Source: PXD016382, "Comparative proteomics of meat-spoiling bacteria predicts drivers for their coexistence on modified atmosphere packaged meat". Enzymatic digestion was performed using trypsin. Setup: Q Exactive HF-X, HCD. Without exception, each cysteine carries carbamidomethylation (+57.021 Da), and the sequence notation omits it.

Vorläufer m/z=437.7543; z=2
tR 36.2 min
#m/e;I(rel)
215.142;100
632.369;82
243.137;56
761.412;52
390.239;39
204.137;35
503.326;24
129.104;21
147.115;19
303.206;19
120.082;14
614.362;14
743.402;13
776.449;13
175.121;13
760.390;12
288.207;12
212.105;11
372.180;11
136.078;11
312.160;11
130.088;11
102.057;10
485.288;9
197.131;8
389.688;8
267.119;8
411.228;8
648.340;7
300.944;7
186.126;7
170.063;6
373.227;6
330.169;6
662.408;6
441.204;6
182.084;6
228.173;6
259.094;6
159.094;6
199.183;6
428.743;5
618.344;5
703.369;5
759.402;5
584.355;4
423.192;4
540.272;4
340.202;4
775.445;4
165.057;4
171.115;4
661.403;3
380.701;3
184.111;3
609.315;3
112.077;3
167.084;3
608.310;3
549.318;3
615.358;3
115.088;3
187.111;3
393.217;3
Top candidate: LEEISVGK
Confidence: 0.99
Mods: none; Theoretical neutral mass: 873.4807 Da; Mass error: +15.2 ppm; Matched intensity: 67%; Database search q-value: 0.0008; Precursor neutral mass: 873.494 Da; Residues the ladder does not order: none
Fragment assignments: 102.057 (immonium E); 129.104 (y1-H2O+); 130.088 (y1-NH3+); 147.115 (y1+); 186.126 (y2-H2O+); 187.111 (y2-NH3+); 204.137 (y2+); 215.142 (a2+); 243.137 (b2+); 259.094 (internal EE); 303.206 (y3+); 312.160 (internal EIS-H2O); 330.169 (internal EIS); 372.180 (b3+); 390.239 (y4+); 503.326 (y5+); 614.362 (y6-H2O+); 632.369 (y6+); 743.402 (y7-H2O+); 761.412 (y7+)